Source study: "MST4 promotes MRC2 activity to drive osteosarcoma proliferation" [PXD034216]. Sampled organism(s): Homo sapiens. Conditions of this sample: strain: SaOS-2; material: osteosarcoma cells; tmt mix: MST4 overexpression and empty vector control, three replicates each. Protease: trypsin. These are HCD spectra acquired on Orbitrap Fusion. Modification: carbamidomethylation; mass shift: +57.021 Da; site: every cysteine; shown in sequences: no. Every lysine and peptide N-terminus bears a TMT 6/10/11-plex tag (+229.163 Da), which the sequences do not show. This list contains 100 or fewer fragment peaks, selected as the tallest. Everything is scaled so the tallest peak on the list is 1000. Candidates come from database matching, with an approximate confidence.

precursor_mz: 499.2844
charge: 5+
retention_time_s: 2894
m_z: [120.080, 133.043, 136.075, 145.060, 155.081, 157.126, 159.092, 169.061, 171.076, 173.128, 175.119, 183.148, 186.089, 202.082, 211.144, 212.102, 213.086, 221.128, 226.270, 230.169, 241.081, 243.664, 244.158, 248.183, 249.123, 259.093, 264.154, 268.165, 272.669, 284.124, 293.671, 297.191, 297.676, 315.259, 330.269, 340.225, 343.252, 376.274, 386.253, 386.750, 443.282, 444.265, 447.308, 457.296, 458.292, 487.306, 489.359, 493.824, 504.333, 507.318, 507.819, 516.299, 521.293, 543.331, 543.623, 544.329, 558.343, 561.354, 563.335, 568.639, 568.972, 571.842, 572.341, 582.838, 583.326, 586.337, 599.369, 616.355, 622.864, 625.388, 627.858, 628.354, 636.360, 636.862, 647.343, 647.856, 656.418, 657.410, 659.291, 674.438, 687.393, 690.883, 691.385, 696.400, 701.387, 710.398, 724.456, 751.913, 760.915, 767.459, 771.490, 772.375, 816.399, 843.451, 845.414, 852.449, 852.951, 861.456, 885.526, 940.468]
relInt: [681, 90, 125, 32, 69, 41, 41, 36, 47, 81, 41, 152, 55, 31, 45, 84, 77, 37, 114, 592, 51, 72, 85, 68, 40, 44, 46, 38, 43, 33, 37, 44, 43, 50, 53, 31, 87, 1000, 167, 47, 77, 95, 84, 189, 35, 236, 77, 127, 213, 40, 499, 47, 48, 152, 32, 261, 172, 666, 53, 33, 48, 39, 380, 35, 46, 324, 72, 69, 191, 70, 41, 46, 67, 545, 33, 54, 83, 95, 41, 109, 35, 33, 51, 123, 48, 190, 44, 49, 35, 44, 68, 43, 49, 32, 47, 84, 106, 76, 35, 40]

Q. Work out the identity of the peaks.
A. 376.274 [y1 +K]; 504.333 [y2 +Q]; 561.354 [y3 +G]; 674.438 [y4 +L]; 771.490 [y5 +P]; 386.253 [y5^2]; 885.526 [y7 +GG]; 636.360 [y14^3]; 343.252 [b1 +L]; 457.296 [b2 +N]; 586.337 [b3 +E]; 507.819 [b5^2 +AK]; 572.341 [b6^2 +E]; 636.862 [b7^2 +E]; 710.398 [b8^2 +F]; 760.915 [b9^2 +T]; 861.456 [b12^2 +SGG]; 487.306 [y2-NH3]; 244.158 [y2-NH3^2]; 544.329 [y3-NH3]; 272.669 [y3-NH3^2]; 657.410 [y4-NH3]; 563.335 [b6-H2O^2]; 627.858 [b7-H2O^2]; 628.354 [b7-NH3^2]; 701.387 [b8-H2O^2]; 751.913 [b9-H2O^2]; 852.449 [b12-H2O^2]; 852.951 [b12-NH3^2]; 315.259 [a1]; 558.343 [a3]; 145.060 [SG internal]; 155.081 [GP internal]; 183.148 [PL-CO internal]; 186.089 [GQ internal]; 202.082 [SGG internal]; 211.144 [PL internal]; 212.102 [GGP internal]; 221.128 [FT-CO internal]; 241.081 [EE-H2O internal]; 249.123 [FT internal]; 259.093 [EE internal]; 268.165 [GPL internal]; 120.080 [Imm-F]; 230.169 [whole tag]

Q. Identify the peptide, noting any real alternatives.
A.
1. LNEAKEEFTSGGPLGQK - 99%

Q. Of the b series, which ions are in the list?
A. b1, b2, b3, b5, b6, b7, b8, b9 and b12.